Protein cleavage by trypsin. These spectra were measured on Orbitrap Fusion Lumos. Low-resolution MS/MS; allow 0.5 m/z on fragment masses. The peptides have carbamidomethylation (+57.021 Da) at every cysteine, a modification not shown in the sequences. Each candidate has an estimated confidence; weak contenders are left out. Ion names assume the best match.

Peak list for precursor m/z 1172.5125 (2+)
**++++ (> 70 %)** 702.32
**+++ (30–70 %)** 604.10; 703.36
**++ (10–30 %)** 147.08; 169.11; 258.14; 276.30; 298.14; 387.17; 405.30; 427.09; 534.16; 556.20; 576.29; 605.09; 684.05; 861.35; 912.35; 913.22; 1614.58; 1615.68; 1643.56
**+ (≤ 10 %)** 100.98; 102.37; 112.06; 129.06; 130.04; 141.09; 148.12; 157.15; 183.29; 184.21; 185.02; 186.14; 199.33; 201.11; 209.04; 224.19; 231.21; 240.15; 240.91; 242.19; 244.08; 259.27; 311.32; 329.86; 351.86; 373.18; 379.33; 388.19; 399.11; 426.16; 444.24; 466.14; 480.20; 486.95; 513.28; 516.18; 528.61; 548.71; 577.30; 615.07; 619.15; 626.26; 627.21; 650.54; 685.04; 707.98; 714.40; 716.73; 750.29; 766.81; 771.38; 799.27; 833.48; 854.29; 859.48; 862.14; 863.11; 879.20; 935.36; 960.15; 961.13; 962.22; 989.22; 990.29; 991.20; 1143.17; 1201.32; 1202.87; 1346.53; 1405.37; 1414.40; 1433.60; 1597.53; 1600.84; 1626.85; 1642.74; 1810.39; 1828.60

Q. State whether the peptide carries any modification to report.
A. None to report.

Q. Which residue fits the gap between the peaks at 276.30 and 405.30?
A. Difference 129.00, in line with glutamate (E) (residue mass 129.04).

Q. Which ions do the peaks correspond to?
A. y6 (702.32), y6 isotope (703.36), b5 (604.10), y3-H2O (387.17), b4-NH3 (427.09), y8 (912.35), y2-H2O (258.14), b7 (861.35), a15 (1614.58), y1 (147.08), a5 (576.29), y2 (276.30), y4 (534.16), y3 (405.30), b6-NH3 or y6-H2O (684.05), y15 (1643.56), b3 (373.18), y10++ (528.61), b4 (444.24), y4-H2O (516.18), b4-H2O (426.16), b8 (989.22), b15 (1642.74), b2 (244.08), b13-H2O (1414.40)

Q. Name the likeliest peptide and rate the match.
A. RSEACPCQPDSGSPLPAEEEK (confidence 0.99)

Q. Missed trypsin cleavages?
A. 1 found, after R1.